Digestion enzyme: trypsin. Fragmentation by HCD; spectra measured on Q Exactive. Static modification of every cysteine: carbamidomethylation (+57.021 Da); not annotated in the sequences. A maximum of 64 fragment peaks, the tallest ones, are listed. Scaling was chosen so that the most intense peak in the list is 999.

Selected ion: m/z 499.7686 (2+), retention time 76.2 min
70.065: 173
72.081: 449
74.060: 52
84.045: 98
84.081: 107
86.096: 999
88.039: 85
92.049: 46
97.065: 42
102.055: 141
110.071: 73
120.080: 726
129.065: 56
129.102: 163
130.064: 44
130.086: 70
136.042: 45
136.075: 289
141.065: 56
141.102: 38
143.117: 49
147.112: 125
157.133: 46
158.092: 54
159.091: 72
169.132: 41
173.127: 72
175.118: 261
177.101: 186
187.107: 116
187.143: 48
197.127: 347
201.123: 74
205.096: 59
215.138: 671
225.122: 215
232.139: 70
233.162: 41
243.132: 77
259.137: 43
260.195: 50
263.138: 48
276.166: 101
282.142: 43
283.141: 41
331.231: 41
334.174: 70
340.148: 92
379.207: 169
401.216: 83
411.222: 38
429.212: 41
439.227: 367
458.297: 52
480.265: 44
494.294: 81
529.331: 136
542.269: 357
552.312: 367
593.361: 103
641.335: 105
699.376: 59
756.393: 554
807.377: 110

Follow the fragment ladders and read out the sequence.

Converting the precursor at m/z 499.7686 (2+) to neutral mass gives 997.523 Da.

Stepping through the y ions from the C-terminus, beginning from water plus a proton (19.018):
y1 175.118: +156.100 = R
y2 276.166: +101.048 = T
y3 439.227: +163.061 = Y
y4 552.312: +113.085 = L/I
y5 699.376: +147.064 = F
y6 756.393: +57.017 = G
End of the y ladder to MH+: 242.14 = a gap consistent with E + L/I, or K + N

Putting the steps together: (242.14 Da)GFLYTR. This is not a full sequence. L = Leu or Ile.

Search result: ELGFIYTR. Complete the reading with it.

242.14 = EL (calculated 242.127)
Calculated mass 997.523 Da; observed 997.523 Da.

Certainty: 0.99
Peaks accounted for: 175.118 = y1+, 276.166 = y2+, 439.227 = y3+, 552.312 = y4+, 699.376 = y5+, 756.393 = y6+, 243.132 = b2+, 158.092 = y1-NH3+, 259.137 = y2-NH3+, 225.122 = b2-H2O+, 282.142 = b3-H2O+, 429.212 = b4-H2O+, 102.055 = a1+, 215.138 = a2+, 177.101 = internal GF-CO, 205.096 = internal GF, 74.060 = Imm-T, 84.045 = Imm-E-H2O, 86.096 = Imm-L/I, 120.080 = Imm-F, 136.075 = Imm-Y